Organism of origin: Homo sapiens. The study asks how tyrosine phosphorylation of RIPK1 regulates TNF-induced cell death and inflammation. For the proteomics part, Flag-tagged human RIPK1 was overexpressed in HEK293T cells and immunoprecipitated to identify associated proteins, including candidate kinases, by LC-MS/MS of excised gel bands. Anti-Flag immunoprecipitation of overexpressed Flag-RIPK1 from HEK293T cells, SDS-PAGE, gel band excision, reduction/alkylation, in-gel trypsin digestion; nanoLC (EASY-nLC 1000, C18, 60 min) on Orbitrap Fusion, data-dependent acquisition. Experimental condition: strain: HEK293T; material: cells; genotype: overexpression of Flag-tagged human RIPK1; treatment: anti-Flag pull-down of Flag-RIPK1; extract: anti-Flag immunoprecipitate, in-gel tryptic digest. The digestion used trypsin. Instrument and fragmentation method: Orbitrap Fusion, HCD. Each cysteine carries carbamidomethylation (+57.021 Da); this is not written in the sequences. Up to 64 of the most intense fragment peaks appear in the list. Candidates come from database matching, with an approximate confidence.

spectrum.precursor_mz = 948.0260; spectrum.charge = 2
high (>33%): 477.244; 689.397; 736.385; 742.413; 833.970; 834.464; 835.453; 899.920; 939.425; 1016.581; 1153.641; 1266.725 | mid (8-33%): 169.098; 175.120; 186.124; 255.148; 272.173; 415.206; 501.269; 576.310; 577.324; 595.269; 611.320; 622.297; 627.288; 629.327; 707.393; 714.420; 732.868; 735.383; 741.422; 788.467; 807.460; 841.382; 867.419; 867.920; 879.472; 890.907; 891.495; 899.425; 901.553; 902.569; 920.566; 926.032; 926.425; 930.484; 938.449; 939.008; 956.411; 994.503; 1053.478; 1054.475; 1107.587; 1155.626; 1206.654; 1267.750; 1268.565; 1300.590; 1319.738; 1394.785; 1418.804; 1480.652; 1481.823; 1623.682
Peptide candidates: no reliable match